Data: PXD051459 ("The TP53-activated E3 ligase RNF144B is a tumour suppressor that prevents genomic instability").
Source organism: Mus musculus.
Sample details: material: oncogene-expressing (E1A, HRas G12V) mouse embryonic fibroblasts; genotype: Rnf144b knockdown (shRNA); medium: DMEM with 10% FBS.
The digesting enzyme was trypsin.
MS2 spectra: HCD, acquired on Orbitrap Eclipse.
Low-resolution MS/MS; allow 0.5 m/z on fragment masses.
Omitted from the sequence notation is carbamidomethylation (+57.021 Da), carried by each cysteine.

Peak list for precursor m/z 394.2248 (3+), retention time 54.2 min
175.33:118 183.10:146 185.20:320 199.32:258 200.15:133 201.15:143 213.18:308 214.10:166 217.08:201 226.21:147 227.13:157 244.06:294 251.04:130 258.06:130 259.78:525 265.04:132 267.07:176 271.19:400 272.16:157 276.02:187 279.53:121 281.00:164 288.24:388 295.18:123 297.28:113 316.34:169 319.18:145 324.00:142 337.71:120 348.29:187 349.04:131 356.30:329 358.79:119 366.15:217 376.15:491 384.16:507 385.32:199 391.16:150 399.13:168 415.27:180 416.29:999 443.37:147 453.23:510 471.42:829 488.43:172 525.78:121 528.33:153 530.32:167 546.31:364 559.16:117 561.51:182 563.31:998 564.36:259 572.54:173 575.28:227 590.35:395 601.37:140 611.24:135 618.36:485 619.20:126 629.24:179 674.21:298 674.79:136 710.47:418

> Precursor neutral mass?
Using (m/z − 1.00728) × 3, the mass is 1179.653 Da.

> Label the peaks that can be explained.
{"y3": 416.29, "y4": 563.31, "b4": 471.42, "b3": 384.16, "b5": 618.36, "y5": 710.47, "b2": 271.19, "y2": 288.24, "a3": 356.30, "y4 isotope": 564.36, "b5 isotope": 619.20}

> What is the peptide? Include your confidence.
RNLSFFQLR (very strong, 99%)

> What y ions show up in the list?
y2, y3, y4 and y5.